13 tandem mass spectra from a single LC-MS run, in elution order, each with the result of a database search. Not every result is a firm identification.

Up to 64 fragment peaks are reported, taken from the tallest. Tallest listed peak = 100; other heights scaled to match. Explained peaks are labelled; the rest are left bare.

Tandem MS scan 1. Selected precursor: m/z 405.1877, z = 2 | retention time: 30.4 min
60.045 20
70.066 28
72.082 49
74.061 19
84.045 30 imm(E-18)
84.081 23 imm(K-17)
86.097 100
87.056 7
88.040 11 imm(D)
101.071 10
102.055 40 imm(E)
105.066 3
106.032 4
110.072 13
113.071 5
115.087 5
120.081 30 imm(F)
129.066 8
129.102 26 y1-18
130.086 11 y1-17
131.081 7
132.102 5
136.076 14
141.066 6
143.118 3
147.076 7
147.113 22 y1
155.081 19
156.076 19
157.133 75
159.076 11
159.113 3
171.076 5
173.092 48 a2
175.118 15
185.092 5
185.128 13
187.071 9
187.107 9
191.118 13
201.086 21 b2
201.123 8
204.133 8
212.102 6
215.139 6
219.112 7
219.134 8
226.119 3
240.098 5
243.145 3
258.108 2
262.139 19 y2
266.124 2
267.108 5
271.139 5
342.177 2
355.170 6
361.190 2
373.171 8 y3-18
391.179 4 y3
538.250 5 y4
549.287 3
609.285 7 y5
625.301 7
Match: AEAFEDK [85%]
Mods: none
Molecular formula: C35H52N8O14
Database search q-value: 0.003

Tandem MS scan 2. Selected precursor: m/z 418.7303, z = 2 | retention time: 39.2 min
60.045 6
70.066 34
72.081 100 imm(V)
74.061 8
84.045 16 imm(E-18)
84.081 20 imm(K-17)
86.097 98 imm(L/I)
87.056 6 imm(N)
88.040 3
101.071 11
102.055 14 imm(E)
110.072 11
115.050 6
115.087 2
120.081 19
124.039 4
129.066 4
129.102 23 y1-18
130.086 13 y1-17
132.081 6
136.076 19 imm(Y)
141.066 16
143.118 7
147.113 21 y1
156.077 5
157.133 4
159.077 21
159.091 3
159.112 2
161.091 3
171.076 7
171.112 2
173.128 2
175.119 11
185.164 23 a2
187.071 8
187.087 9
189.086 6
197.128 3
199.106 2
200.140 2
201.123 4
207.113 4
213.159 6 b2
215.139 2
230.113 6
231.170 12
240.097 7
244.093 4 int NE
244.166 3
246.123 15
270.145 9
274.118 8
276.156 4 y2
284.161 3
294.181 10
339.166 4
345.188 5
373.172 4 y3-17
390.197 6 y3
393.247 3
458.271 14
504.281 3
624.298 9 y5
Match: VLAYNEK [55%]

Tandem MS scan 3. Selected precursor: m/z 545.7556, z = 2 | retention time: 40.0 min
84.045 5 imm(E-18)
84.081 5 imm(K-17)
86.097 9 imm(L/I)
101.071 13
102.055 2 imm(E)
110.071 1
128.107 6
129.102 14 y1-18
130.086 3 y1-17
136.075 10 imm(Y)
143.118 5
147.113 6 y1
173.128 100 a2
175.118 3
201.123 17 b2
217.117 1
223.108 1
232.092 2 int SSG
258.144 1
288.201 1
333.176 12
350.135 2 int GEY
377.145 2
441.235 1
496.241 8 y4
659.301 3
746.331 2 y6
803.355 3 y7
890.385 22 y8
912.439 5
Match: ISSGYSGEYK [90%]
Mods: none
Molecular formula: C48H71N11O18
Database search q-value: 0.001

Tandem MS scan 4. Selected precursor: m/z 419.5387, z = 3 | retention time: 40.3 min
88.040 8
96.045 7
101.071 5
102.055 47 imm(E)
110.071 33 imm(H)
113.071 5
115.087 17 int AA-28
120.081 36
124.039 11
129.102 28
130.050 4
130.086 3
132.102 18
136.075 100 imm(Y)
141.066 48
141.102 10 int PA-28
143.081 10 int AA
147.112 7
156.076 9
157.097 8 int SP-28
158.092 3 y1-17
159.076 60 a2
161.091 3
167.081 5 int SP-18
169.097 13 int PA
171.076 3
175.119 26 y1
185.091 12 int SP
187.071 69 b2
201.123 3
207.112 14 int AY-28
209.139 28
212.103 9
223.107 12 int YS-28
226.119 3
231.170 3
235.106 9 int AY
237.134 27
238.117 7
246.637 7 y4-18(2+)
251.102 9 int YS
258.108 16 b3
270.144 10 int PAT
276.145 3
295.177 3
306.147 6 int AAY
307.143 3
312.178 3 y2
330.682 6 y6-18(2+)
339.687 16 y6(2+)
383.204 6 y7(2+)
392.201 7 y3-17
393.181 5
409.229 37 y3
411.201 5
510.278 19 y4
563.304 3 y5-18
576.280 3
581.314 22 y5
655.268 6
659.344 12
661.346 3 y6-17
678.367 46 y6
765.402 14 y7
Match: GEAAYSPATPHR [99%]
Mods: none
Molecular formula: C54H81N17O18
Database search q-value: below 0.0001

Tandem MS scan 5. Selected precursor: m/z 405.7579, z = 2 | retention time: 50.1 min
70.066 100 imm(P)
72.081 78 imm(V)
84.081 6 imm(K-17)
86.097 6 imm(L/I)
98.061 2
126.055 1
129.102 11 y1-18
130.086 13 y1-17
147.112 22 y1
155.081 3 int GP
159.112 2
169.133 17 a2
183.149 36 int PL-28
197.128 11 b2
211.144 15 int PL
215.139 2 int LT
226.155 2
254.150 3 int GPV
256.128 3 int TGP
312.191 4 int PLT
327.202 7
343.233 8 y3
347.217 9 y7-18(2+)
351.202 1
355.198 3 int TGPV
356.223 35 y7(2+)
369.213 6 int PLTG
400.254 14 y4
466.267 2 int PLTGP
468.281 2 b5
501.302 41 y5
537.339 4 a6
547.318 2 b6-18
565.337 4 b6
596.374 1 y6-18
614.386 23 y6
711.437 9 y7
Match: VPLTGPVK [98%]
Mods: none
Molecular formula: C38H67N9O10
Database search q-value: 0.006

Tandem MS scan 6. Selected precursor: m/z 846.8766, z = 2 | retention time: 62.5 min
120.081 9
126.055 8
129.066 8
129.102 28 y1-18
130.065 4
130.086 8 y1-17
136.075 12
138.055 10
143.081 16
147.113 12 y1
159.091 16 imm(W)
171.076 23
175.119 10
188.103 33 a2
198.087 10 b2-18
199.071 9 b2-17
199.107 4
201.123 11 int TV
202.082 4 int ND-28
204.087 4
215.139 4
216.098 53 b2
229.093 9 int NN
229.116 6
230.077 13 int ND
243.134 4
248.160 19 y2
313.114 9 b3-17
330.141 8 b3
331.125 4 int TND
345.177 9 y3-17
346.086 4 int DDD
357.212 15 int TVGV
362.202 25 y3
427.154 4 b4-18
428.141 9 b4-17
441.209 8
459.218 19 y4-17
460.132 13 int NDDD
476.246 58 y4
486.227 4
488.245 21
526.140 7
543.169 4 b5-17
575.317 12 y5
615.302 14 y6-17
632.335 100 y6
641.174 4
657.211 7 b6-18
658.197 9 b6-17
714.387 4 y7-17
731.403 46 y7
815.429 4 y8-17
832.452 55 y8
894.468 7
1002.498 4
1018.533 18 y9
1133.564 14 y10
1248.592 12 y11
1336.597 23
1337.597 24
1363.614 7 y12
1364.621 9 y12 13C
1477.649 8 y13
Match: NTNDDDWTVGVNNTK [99%]
Mods: none
Molecular formula: C69H105N21O29
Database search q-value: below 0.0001

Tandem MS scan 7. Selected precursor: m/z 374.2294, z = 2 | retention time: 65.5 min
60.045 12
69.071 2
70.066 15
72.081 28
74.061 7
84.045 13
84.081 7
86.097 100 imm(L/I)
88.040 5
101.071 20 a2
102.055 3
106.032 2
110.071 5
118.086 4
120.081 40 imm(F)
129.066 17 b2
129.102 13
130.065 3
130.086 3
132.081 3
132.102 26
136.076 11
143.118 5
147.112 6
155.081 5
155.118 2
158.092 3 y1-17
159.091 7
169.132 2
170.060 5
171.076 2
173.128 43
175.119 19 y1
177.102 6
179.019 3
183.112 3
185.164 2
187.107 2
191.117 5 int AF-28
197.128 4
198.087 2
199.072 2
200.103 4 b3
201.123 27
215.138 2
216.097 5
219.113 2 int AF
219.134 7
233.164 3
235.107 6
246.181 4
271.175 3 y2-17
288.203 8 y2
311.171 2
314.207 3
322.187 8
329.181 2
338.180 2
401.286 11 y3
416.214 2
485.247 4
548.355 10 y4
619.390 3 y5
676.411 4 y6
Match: AGAFILR [90%]
Mods: none
Molecular formula: C35H58N10O8
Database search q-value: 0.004

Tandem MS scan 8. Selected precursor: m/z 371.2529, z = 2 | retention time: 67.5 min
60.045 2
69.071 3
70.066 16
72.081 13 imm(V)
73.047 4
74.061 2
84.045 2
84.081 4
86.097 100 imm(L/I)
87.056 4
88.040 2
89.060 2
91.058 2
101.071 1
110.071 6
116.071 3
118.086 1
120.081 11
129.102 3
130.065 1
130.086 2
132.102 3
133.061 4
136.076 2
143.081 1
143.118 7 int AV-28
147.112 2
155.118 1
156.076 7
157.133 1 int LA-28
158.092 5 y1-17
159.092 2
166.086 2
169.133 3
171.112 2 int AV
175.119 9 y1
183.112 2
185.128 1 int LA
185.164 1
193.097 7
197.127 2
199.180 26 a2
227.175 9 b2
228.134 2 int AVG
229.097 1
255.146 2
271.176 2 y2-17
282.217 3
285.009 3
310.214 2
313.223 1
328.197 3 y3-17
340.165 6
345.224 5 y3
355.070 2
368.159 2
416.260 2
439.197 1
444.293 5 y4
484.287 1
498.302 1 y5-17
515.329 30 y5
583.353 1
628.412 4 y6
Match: LLAVGLR [85%]
Mods: none
Molecular formula: C34H64N10O8
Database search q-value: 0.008

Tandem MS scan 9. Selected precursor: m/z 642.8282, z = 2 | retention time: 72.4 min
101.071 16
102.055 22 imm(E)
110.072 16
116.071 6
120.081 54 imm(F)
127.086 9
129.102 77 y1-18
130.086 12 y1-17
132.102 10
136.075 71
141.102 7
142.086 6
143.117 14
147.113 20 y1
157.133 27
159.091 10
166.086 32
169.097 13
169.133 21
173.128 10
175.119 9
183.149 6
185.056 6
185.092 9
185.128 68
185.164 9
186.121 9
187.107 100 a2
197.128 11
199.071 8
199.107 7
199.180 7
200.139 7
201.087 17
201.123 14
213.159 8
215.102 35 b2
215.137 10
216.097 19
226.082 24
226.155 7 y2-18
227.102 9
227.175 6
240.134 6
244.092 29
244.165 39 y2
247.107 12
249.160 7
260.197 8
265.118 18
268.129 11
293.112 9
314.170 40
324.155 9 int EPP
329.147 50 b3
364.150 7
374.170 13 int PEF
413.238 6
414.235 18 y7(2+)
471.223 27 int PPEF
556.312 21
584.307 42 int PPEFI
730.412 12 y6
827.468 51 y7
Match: DVNEPPEFIPK [99%]
Mods: none
Molecular formula: C59H89N13O19
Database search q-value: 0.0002

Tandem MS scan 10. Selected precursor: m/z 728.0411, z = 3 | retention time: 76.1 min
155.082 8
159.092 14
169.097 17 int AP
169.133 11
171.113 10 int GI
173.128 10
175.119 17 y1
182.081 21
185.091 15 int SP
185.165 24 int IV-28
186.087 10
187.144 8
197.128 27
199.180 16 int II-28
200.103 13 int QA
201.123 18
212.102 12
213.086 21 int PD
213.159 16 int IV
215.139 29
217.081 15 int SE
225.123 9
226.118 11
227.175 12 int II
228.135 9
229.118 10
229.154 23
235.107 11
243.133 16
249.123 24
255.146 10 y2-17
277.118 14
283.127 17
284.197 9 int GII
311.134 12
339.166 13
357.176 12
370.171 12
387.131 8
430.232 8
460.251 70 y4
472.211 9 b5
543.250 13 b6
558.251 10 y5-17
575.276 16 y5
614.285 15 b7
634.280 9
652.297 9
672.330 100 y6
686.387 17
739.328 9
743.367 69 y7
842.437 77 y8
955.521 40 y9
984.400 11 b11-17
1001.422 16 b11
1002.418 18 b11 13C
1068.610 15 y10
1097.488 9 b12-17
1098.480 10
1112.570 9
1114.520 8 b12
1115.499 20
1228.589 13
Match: AGSQQAASENGIIIVAPDTSPR [99%]
Mods: none
Molecular formula: C91H152N28O34
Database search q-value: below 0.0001

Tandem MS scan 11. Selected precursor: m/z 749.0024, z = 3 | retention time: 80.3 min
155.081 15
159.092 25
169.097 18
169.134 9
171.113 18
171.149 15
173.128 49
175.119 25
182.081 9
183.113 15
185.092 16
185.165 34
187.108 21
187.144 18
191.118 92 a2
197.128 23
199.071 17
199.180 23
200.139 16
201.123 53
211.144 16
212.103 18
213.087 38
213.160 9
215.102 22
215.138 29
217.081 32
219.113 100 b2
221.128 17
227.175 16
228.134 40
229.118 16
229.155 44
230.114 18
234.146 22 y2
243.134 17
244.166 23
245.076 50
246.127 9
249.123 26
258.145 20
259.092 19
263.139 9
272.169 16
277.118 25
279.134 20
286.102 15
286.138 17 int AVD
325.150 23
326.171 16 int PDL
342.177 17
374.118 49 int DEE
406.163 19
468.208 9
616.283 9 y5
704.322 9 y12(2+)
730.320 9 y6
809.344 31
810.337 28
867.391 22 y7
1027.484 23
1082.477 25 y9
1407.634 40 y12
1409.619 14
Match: FAVDEEFPDLSQHNNHMSK [90%]
Mods: none
Molecular formula: C97H141N27O33S
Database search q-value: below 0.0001

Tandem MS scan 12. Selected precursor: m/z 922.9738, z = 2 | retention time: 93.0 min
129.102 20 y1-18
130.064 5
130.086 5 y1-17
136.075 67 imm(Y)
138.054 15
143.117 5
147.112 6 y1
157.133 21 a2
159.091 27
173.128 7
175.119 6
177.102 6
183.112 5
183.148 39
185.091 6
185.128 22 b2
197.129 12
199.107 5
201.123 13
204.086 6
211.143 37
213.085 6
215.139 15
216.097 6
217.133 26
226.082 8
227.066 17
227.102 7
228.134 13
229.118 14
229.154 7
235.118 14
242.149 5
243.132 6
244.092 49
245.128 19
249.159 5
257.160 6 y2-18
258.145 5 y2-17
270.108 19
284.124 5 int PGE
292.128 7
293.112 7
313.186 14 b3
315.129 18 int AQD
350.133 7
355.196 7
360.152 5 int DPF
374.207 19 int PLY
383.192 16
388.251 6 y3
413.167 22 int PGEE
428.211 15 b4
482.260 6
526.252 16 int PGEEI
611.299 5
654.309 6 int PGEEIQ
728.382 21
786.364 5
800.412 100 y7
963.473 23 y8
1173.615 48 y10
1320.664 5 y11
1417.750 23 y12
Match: LAQDPFPLYPGEEIQK [99%]
Mods: none
Molecular formula: C86H129N19O26
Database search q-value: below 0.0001

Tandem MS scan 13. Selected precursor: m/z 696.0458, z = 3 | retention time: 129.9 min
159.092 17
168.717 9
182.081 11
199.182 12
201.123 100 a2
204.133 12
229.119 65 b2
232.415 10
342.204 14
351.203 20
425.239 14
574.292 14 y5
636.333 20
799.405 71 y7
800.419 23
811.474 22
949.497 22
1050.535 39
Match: EVDAIVYALSLLPQSSPQR [60%]

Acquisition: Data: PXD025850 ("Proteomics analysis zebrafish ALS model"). Sample origin: Danio rerio. Proteomics of 6 day old zebrafish larvae comparing a stable C9orf72 knockdown line (C9-miR, synthetic miRNA) with wild-type siblings. The study asks how reduced C9orf72 function alters the larval proteome in an ALS/FTD model. Conditions of this sample: material: whole larvae; time: 6 days post fertilization. Digestion enzyme: trypsin. Instrument for these spectra: Q Exactive.